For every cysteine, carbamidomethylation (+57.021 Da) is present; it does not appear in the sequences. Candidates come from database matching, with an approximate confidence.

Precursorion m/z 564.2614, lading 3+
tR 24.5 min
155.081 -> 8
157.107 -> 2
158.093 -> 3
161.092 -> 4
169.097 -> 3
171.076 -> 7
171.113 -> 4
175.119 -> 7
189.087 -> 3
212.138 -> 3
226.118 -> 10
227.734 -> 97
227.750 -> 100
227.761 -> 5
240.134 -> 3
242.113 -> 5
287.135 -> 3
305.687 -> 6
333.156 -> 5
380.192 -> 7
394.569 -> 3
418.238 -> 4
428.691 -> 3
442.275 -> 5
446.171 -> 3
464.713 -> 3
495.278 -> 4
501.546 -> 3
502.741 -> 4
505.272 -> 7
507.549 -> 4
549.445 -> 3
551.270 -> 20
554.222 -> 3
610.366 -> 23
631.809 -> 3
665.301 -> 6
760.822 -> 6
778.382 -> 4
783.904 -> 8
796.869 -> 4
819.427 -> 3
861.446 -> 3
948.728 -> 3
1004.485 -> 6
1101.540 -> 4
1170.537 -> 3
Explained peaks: 175.119 [y1]; 418.238 [y4]; 505.272 [y5]; 665.301 [y6]; 333.156 [y6²⁺]; 778.382 [y7]; 1004.485 [y9]; 502.741 [y9²⁺]; 1101.540 [y10]; 551.270 [y10²⁺]; 157.107 [y1-H2O]; 158.093 [y1-NH3]
Putative peptide: ETSGSQPPELCSGVSR
Reliability: fairly confident
Monoisotopic mass: 1689.7628 Da; Matched intensity: 17%; Precursor neutral mass: 1689.762 Da; Stretches of unproven order: E1-Q6, P8-E9, G13-S15

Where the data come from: Proteolytic enzyme: trypsin. Fragmentation = HCD.